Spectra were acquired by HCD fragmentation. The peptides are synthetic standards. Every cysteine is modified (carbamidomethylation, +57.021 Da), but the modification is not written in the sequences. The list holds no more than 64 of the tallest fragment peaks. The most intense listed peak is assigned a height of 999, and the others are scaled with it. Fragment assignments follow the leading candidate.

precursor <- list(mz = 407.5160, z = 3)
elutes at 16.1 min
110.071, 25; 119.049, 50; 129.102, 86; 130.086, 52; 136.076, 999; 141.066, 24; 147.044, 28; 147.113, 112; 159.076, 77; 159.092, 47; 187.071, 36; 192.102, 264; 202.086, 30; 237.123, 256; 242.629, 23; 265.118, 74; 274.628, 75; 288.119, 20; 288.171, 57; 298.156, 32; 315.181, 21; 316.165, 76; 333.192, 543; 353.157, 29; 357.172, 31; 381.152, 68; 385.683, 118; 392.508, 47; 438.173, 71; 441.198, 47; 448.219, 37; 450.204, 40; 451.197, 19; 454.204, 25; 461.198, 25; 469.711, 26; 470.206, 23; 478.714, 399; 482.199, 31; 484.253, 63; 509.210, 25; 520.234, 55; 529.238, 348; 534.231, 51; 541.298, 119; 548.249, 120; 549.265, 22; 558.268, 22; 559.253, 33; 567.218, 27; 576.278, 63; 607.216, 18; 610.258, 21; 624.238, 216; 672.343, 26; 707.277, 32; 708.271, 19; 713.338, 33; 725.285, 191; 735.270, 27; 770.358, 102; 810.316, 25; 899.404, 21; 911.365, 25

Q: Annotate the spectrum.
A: 147.113 = y1 +K | 333.192 = y2 +W | 448.219 = y3 +D | 576.278 = y4 +Q | 713.338 = y5 +H | 357.172 = y5^2 | 770.358 = y6 +G | 385.683 = y6^2 | 899.404 = y7 +E | 450.204 = y7^2 | 478.714 = y8^2 +G | 529.238 = y9^2 +T | 265.118 = b2 +YT | 129.102 = y1-18 | 130.086 = y1-17 | 315.181 = y2-18 | 316.165 = y2-17 | 558.268 = y4-18 | 559.253 = y4-17 | 441.198 = y7-18^2 | 469.711 = y8-18^2 | 470.206 = y8-17^2 | 520.234 = y9-18^2 | 237.123 = a2 | 141.066 = internal TG-18 | 159.076 = internal TG | 187.071 = internal GE | 288.119 = internal TGE | 381.152 = internal HQD | 438.173 = internal GHQD | 110.071 = Imm-H | 136.076 = Imm-Y | 159.092 = Imm-W

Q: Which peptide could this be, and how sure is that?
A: YTGEGHQDWK - 0.99

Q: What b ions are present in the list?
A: b2.

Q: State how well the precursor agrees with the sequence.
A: A theoretical m/z of 407.5159 puts the error at +0.3 ppm.

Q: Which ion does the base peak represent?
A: It is Imm-Y at m/z 136.076: the immonium ion of tyrosine.